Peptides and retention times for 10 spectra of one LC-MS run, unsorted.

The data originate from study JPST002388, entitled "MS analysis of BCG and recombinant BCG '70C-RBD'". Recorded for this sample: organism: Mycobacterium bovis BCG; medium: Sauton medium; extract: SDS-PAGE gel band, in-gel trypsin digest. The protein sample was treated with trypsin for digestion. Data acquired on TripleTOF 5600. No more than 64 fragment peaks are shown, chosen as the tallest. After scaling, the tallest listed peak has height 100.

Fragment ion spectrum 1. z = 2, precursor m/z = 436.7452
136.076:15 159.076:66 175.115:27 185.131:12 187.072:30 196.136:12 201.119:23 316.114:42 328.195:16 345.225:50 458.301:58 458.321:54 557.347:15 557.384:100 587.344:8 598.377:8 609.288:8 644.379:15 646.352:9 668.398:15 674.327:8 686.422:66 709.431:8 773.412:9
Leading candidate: DAEVIAVR
Confidence in the match: secure, 99%
Competing matches: none
Matched peaks:
136.076 15 n/a
159.076 66 a2
175.115 27 n/a
185.131 12 internal-IA
187.072 30 b2
196.136 12 n/a
201.119 23 n/a
316.114 42 b3
328.195 16 y3-17
345.225 50 y3
458.301 58 n/a
458.321 54 n/a
557.347 15 n/a
557.384 100 y5
587.344 8 n/a
598.377 8 n/a
609.288 8 n/a
644.379 15 n/a
646.352 9 n/a
668.398 15 n/a
674.327 8 n/a
686.422 66 y6
709.431 8 n/a
773.412 9 n/a
RT: 15.5 min

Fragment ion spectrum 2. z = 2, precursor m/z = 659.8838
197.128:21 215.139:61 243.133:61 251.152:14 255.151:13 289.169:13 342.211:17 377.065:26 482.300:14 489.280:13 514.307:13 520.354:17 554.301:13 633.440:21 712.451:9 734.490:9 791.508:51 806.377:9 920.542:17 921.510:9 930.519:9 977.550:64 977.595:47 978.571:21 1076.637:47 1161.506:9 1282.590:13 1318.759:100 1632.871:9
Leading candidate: ELVGEGTLFLLK
Confidence in the match: secure, 99%
Competing matches: none
Matched peaks:
197.128 21 n/a
215.139 61 a2
243.133 61 b2
251.152 14 n/a
255.151 13 n/a
289.169 13 n/a
342.211 17 n/a
377.065 26 n/a
482.300 14 n/a
489.280 13 y9^2
514.307 13 n/a
520.354 17 y4
554.301 13 n/a
633.440 21 y5
712.451 9 n/a
734.490 9 y6
791.508 51 y7
806.377 9 n/a
920.542 17 y8
921.510 9 n/a
930.519 9 n/a
977.550 64 y9
977.595 47 n/a
978.571 21 n/a
1076.637 47 y10
1161.506 9 n/a
1282.590 13 n/a
1318.759 100 precursor
1632.871 9 n/a
RT: 24.5 min

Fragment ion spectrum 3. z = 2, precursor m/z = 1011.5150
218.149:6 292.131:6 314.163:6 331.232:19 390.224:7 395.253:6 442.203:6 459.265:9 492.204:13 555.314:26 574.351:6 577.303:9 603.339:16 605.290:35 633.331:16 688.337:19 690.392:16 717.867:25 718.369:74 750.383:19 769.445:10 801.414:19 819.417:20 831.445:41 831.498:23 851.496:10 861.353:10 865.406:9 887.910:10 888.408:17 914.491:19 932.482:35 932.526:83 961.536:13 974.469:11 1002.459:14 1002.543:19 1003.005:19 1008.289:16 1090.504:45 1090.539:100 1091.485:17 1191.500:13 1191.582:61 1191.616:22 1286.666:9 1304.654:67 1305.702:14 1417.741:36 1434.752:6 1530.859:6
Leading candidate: AYGAELILTPGADGM[+15.9949]SGAIAK
Confidence in the match: secure, 99%
Competing matches: none
Matched peaks:
218.149 6 y2
292.131 6 b3
314.163 6 n/a
331.232 19 y3
390.224 7 n/a
395.253 6 n/a
442.203 6 n/a
459.265 9 n/a
492.204 13 b5
555.314 26 n/a
574.351 6 n/a
577.303 9 n/a
603.339 16 n/a
605.290 35 b6
633.331 16 n/a
688.337 19 n/a
690.392 16 n/a
717.867 25 n/a
718.369 74 b7
750.383 19 y8
769.445 10 n/a
801.414 19 n/a
819.417 20 n/a
831.445 41 b8
831.498 23 n/a
851.496 10 n/a
861.353 10 n/a
865.406 9 y9
887.910 10 n/a
888.408 17 n/a
914.491 19 b9-18
932.482 35 n/a
932.526 83 b9
961.536 13 n/a
974.469 11 n/a
1002.459 14 n/a
1002.543 19 n/a
1003.005 19 precursor-17^2
1008.289 16 n/a
1090.504 45 y12
1090.539 100 n/a
1091.485 17 n/a
1191.500 13 n/a
1191.582 61 y13
1191.616 22 n/a
1286.666 9 y14-18
1304.654 67 y14
1305.702 14 n/a
1417.741 36 y15
1434.752 6 n/a
1530.859 6 n/a
RT: 21.2 min

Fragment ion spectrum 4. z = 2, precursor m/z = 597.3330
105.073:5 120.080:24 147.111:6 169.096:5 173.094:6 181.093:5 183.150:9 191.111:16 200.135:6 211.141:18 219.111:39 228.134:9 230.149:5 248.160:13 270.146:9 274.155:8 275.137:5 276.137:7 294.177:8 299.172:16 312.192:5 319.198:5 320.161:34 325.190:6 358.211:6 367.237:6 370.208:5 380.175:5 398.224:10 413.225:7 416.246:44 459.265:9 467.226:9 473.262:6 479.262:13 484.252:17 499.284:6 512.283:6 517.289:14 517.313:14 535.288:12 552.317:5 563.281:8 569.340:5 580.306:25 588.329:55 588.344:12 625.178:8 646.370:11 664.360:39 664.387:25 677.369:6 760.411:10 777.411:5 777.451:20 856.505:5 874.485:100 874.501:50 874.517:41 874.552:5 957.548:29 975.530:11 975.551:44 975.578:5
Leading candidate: FATPLFTPATK
Confidence in the match: secure, 99%
Competing matches: none
Matched peaks:
105.073 5 n/a
120.080 24 imm F
147.111 6 y1
169.096 5 internal-PA
173.094 6 n/a
181.093 5 n/a
183.150 9 n/a
191.111 16 n/a
200.135 6 n/a
211.141 18 n/a
219.111 39 b2
228.134 9 n/a
230.149 5 y2-18
248.160 13 y2
270.146 9 internal-ATP
274.155 8 n/a
275.137 5 n/a
276.137 7 n/a
294.177 8 n/a
299.172 16 n/a
312.192 5 internal-TPL
319.198 5 y3
320.161 34 b3
325.190 6 n/a
358.211 6 internal-PLF
367.237 6 n/a
370.208 5 n/a
380.175 5 n/a
398.224 10 n/a
413.225 7 n/a
416.246 44 y4
459.265 9 n/a
467.226 9 n/a
473.262 6 n/a
479.262 13 n/a
484.252 17 n/a
499.284 6 y5-18
512.283 6 b5-18
517.289 14 y5
517.313 14 n/a
535.288 12 n/a
552.317 5 n/a
563.281 8 n/a
569.340 5 n/a
580.306 25 n/a
588.329 55 precursor-18^2
588.344 12 n/a
625.178 8 n/a
646.370 11 n/a
664.360 39 y6
664.387 25 n/a
677.369 6 b6
760.411 10 b7-18
777.411 5 n/a
777.451 20 y7
856.505 5 y8-18
874.485 100 n/a
874.501 50 y8
874.517 41 n/a
874.552 5 n/a
957.548 29 y9-18
975.530 11 n/a
975.551 44 y9
975.578 5 n/a
RT: 20.6 min

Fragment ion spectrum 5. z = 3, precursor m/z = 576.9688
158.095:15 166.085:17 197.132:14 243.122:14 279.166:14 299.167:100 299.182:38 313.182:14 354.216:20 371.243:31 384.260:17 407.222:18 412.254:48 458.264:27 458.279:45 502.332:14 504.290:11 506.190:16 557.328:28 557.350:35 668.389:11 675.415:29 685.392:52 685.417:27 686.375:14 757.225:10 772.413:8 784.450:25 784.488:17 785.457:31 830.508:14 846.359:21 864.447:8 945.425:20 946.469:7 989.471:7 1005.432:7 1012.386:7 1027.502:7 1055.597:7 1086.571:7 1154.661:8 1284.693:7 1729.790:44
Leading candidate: GQM[+15.9949]LEVGDVVQVSPVR
Confidence in the match: secure, 99%
Competing matches: none
Matched peaks:
158.095 15 a2
166.085 17 n/a
197.132 14 n/a
243.122 14 n/a
279.166 14 n/a
299.167 100 n/a
299.182 38 n/a
313.182 14 n/a
354.216 20 y3-17
371.243 31 y3
384.260 17 n/a
407.222 18 n/a
412.254 48 n/a
458.264 27 n/a
458.279 45 y4
502.332 14 n/a
504.290 11 n/a
506.190 16 n/a
557.328 28 n/a
557.350 35 y5
668.389 11 y6-17
675.415 29 n/a
685.392 52 y6
685.417 27 n/a
686.375 14 n/a
757.225 10 n/a
772.413 8 y14^2
784.450 25 n/a
784.488 17 y7
785.457 31 n/a
830.508 14 n/a
846.359 21 b8
864.447 8 n/a
945.425 20 b9
946.469 7 n/a
989.471 7 n/a
1005.432 7 n/a
1012.386 7 n/a
1027.502 7 b10-17
1055.597 7 y10
1086.571 7 n/a
1154.661 8 y11
1284.693 7 n/a
1729.790 44 n/a
RT: 20.4 min

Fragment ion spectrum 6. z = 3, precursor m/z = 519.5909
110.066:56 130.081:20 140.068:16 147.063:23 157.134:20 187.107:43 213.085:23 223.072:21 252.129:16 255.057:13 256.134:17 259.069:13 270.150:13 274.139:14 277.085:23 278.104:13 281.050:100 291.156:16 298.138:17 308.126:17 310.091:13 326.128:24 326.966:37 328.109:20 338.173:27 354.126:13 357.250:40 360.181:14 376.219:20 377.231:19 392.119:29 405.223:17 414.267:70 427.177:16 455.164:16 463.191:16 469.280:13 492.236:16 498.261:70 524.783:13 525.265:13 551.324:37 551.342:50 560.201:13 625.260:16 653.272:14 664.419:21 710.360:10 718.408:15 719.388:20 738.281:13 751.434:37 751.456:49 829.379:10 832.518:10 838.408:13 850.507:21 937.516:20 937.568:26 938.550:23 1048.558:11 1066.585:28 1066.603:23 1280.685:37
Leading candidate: M[+15.9949]EDVESVSLHGPLK
Confidence in the match: secure, 99%
Competing matches: none
Matched peaks:
110.066 56 n/a
130.081 20 n/a
140.068 16 n/a
147.063 23 n/a
157.134 20 n/a
187.107 43 n/a
213.085 23 b2-64
223.072 21 n/a
252.129 16 n/a
255.057 13 n/a
256.134 17 n/a
259.069 13 n/a
270.150 13 n/a
274.139 14 internal-SVS
277.085 23 b2
278.104 13 n/a
281.050 100 n/a
291.156 16 n/a
298.138 17 n/a
308.126 17 n/a
310.091 13 n/a
326.128 24 n/a
326.966 37 n/a
328.109 20 n/a
338.173 27 n/a
354.126 13 n/a
357.250 40 y3
360.181 14 n/a
376.219 20 y7^2
377.231 19 n/a
392.119 29 b3
405.223 17 internal-LHGP
414.267 70 y4
427.177 16 n/a
455.164 16 n/a
463.191 16 n/a
469.280 13 y9^2
492.236 16 n/a
498.261 70 precursor-64^3
524.783 13 y10-18^2
525.265 13 n/a
551.324 37 y5
551.342 50 n/a
560.201 13 n/a
625.260 16 n/a
653.272 14 n/a
664.419 21 y6
710.360 10 n/a
718.408 15 n/a
719.388 20 n/a
738.281 13 n/a
751.434 37 n/a
751.456 49 y7
829.379 10 n/a
832.518 10 y8-18
838.408 13 n/a
850.507 21 y8
937.516 20 n/a
937.568 26 n/a
938.550 23 n/a
1048.558 11 y10-18
1066.585 28 y10
1066.603 23 n/a
1280.685 37 y12
RT: 17.0 min

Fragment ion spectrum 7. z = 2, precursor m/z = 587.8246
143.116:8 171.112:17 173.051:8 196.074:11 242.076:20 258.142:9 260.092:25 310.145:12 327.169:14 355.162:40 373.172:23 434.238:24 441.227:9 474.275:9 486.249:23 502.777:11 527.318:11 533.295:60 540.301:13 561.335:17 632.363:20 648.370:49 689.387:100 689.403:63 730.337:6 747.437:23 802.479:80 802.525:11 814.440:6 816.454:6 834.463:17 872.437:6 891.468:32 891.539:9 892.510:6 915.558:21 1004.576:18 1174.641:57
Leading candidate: DGSLLGVVTASR
Confidence in the match: secure, 99%
Competing matches: none
Matched peaks:
143.116 8 internal-LG-28
171.112 17 internal-LG
173.051 8 n/a
196.074 11 n/a
242.076 20 b3-18
258.142 9 internal-GSL
260.092 25 b3
310.145 12 n/a
327.169 14 n/a
355.162 40 b4-18
373.172 23 b4
434.238 24 y4
441.227 9 n/a
474.275 9 n/a
486.249 23 b5
502.777 11 n/a
527.318 11 n/a
533.295 60 y5
540.301 13 n/a
561.335 17 n/a
632.363 20 y6
648.370 49 n/a
689.387 100 y7
689.403 63 n/a
730.337 6 n/a
747.437 23 n/a
802.479 80 y8
802.525 11 n/a
814.440 6 n/a
816.454 6 n/a
834.463 17 n/a
872.437 6 n/a
891.468 32 n/a
891.539 9 n/a
892.510 6 n/a
915.558 21 y9
1004.576 18 n/a
1174.641 57 precursor
RT: 21.4 min

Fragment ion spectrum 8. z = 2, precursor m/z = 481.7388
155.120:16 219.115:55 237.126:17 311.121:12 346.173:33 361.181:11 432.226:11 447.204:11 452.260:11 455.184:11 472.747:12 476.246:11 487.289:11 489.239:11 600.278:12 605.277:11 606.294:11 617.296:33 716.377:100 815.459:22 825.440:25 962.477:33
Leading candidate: M[+15.9949]VVQQADR
Confidence in the match: secure, 99%
Competing matches: none
Matched peaks:
155.120 16 n/a
219.115 55 a2
237.126 17 n/a
311.121 12 n/a
346.173 33 b3
361.181 11 y3
432.226 11 n/a
447.204 11 n/a
452.260 11 n/a
455.184 11 n/a
472.747 12 n/a
476.246 11 n/a
487.289 11 n/a
489.239 11 y4
600.278 12 n/a
605.277 11 n/a
606.294 11 n/a
617.296 33 y5
716.377 100 n/a
815.459 22 n/a
825.440 25 n/a
962.477 33 n/a
RT: 9.9 min

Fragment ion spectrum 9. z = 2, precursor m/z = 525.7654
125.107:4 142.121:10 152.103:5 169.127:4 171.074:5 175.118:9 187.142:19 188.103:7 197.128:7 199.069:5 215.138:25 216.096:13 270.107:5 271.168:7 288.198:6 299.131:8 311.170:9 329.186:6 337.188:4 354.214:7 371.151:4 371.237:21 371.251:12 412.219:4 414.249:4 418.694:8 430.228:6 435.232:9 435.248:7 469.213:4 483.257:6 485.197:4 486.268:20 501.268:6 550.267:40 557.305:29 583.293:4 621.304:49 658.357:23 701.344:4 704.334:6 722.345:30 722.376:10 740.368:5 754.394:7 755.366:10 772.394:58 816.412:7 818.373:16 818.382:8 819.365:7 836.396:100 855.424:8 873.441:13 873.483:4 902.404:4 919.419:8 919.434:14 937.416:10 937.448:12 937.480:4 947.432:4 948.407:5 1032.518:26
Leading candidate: LTNTADM[+15.9949]IR
Confidence in the match: secure, 99%
Competing matches: none
Matched peaks:
125.107 4 n/a
142.121 10 n/a
152.103 5 n/a
169.127 4 n/a
171.074 5 n/a
175.118 9 y1
187.142 19 a2
188.103 7 internal-TN-28
197.128 7 b2-18
199.069 5 n/a
215.138 25 b2
216.096 13 internal-TN
270.107 5 n/a
271.168 7 n/a
288.198 6 y2
299.131 8 n/a
311.170 9 b3-18
329.186 6 b3
337.188 4 n/a
354.214 7 n/a
371.151 4 n/a
371.237 21 y3-64
371.251 12 n/a
412.219 4 b4-18
414.249 4 n/a
418.694 8 y7^2
430.228 6 b4
435.232 9 y3
435.248 7 n/a
469.213 4 n/a
483.257 6 b5-18
485.197 4 n/a
486.268 20 y4-64
501.268 6 b5
550.267 40 y4
557.305 29 y5-64
583.293 4 n/a
621.304 49 y5
658.357 23 n/a
701.344 4 n/a
704.334 6 y6-18
722.345 30 y6
722.376 10 n/a
740.368 5 n/a
754.394 7 n/a
755.366 10 n/a
772.394 58 y7-64
816.412 7 n/a
818.373 16 n/a
818.382 8 y7-18
819.365 7 y7-17
836.396 100 y7
855.424 8 n/a
873.441 13 y8-64
873.483 4 n/a
902.404 4 n/a
919.419 8 n/a
919.434 14 y8-18
937.416 10 n/a
937.448 12 y8
937.480 4 n/a
947.432 4 n/a
948.407 5 n/a
1032.518 26 n/a
RT: 12.9 min

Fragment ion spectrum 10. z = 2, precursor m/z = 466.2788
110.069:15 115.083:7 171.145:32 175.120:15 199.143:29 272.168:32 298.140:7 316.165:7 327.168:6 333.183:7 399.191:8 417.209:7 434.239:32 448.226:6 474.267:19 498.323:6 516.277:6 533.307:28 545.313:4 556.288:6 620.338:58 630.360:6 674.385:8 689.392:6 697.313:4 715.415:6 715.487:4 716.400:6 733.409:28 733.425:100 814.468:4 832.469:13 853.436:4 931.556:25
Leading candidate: VVLSVTGTR
Confidence in the match: probable, 90%
Competing matches: none
Matched peaks:
110.069 15 n/a
115.083 7 n/a
171.145 32 n/a
175.120 15 y1
199.143 29 b2
272.168 32 n/a
298.140 7 n/a
316.165 7 y3-17
327.168 6 n/a
333.183 7 y3
399.191 8 n/a
417.209 7 y4-17
434.239 32 y4
448.226 6 n/a
474.267 19 n/a
498.323 6 b5
516.277 6 y5-17
533.307 28 y5
545.313 4 n/a
556.288 6 n/a
620.338 58 y6
630.360 6 n/a
674.385 8 n/a
689.392 6 n/a
697.313 4 n/a
715.415 6 y7-18
715.487 4 n/a
716.400 6 y7-17
733.409 28 n/a
733.425 100 y7
814.468 4 y8-18
832.469 13 n/a
853.436 4 n/a
931.556 25 precursor
RT: 15.8 min